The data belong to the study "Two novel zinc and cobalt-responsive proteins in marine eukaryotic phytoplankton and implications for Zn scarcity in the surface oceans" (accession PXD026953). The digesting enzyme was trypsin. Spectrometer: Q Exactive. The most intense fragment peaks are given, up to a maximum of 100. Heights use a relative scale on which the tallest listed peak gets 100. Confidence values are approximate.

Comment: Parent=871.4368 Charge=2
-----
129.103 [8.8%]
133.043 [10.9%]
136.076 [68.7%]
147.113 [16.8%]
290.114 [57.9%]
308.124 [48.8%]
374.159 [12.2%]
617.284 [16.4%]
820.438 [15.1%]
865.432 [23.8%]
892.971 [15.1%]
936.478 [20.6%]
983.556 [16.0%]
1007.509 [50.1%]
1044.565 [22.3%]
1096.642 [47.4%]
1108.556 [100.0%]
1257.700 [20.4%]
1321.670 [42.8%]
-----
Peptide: GSYLNVTAATM(+15.99)EEVIK
Match probability: 90%
Mods: oxidation on M11; Elemental formula: C75H124N18O27S; Precursor mass error: -0.8 ppm; Share of listed intensity explained: 75%; Bonds covered: 7 of 15
Matched peaks: 129.103 [y1-18], 136.076 [immonium Y], 147.113 [y1], 290.114 [b3-18], 308.124 [b3], 865.432 [y7], 936.478 [y8], 1007.509 [y9], 1044.565 [y10-64], 1108.556 [y10], 1321.670 [y12]